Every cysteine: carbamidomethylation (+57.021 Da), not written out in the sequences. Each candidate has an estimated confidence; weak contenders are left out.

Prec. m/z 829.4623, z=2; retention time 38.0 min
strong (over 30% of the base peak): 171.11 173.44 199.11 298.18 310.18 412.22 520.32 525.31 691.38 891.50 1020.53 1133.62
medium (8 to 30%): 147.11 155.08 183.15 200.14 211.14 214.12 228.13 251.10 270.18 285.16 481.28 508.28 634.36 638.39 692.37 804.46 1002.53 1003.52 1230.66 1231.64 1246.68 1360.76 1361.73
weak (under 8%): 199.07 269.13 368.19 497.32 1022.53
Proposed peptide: [Delta:H(2)C(2)]-TAVNLLESLGNPIYK - 85%
Theoretical neutral mass: 1656.9087 Da; Backbone bonds with an ion: 12 of 14; Measured neutral mass: 1656.910 Da; Stretches of unproven order: T1-A2, P12-I13
Assignments:
b2	199.11
b4	412.22
y4	520.32
b5	525.31
a2	171.11
b3	298.18
y9	1020.53
y10	1133.62
y2	310.18
y6	691.38
y8	891.50
y7	804.46
y12	1360.76
y5	634.36
b5-NH3	508.28
int. VN	214.12
y1	147.11
int. PI	211.14
int. NL	228.13
b6	638.39
int. PI-CO	183.15
y9-H2O	1002.53
a3	270.18
int. AVN	285.16
y9-NH3	1003.52
int. GNP	269.13

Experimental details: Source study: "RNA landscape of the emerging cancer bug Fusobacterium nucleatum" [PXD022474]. The sample originates from Fusobacterium nucleatum subsp. nucleatum ATCC 23726. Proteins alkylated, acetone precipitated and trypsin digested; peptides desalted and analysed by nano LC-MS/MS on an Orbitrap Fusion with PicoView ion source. Conditions of this sample: strain: ATCC 23726. The digesting enzyme was trypsin. Data were collected with HCD fragmentation on Orbitrap Fusion.